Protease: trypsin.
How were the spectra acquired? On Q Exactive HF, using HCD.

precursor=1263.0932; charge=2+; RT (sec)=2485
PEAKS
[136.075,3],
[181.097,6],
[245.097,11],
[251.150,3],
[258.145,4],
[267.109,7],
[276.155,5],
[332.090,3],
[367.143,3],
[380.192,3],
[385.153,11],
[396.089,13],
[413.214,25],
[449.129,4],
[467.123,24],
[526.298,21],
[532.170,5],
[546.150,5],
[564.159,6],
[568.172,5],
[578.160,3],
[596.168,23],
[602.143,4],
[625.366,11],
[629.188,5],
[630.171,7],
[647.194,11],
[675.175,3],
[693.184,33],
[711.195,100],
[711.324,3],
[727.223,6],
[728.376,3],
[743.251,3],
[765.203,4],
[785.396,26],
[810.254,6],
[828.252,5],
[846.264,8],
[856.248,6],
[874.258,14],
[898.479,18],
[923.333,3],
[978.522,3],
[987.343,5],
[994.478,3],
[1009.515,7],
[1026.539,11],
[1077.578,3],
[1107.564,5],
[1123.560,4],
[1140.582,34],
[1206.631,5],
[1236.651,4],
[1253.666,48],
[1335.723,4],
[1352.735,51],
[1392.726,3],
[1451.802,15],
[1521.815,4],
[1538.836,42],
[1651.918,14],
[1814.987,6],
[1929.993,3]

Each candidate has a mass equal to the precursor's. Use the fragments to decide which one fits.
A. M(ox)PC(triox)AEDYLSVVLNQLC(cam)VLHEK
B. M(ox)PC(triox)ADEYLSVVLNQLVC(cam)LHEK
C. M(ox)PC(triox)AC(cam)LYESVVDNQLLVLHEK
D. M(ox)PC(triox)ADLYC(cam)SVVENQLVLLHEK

Choose A, M(ox)PC(triox)AEDYLSVVLNQLC(cam)VLHEK.

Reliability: 85%
Other candidates: MP(ox)C(triox)AEDYLSVVLNQLC(cam)VLHEK | 5%
Assigned peaks (best match): Y immonium (136.075), b2-CH4SO+ (181.097), b2+ (245.097), LH internal (251.150), y2-H2O+ (258.145), HE internal (267.109), y2+ (276.155), b3-CH4SO+ (332.090), LHE internal (380.192), b3+ (396.089), y3+ (413.214), b4+ (467.123), y4+ (526.298), b5-CH4SO+ (532.170), PC(triox)AED internal (564.159), a5+ (568.172), b5-H2O+ (578.160), b5+ (596.168), y5+ (625.366), b6-CH4SO+ (647.194), b6-H2O+ (693.184), b6+ (711.195), PC(triox)AEDY internal (727.223), y6+ (785.396), a7+ (846.264), b7-H2O+ (856.248), b7+ (874.258), y7+ (898.479), b8+ (987.343), y8-NH3+ (1009.515), y8+ (1026.539), y9-NH3+ (1123.560), y9+ (1140.582), y10+ (1253.666), y11+ (1352.735), y12+ (1451.802), y13-NH3+ (1521.815), y13+ (1538.836), y14+ (1651.918), y15+ (1814.987), y16+ (1929.993)